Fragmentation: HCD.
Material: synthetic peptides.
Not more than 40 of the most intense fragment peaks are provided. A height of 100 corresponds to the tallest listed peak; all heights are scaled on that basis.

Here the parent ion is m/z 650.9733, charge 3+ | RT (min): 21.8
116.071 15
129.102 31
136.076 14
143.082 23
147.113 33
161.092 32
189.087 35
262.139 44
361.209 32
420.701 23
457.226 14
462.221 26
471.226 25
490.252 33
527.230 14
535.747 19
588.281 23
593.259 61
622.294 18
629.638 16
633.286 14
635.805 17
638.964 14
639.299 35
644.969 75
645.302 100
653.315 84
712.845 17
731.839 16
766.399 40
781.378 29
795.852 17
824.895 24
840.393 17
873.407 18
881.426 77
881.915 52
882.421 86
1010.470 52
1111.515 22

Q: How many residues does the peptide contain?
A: A total of 17 residues.

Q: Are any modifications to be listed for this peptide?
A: No, none.

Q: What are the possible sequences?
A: STNSHKNATEDLYEVDK (very strong)

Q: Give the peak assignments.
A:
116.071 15 ?
129.102 31 y1-18
136.076 14 imm. Y
143.082 23 ?
147.113 33 y1
161.092 32 a2
189.087 35 b2
262.139 44 y2
361.209 32 y3
420.701 23 b8^2
457.226 14 ?
462.221 26 b9-18^2
471.226 25 b9^2
490.252 33 y4
527.230 14 ?
535.747 19 b10^2
588.281 23 y15^3
593.259 61 b11^2
622.294 18 ?
629.638 16 ?
633.286 14 ?
635.805 17 ?
638.964 14 ?
639.299 35 ?
644.969 75 prec-18^3
645.302 100 prec-17^3
653.315 84 y5
712.845 17 y12^2
731.839 16 ?
766.399 40 y6
781.378 29 y13^2
795.852 17 b14^2
824.895 24 y14^2
840.393 17 b8
873.407 18 y15-17^2
881.426 77 y7
881.915 52 y15^2
882.421 86 y15^2 isotope
1010.470 52 y8
1111.515 22 y9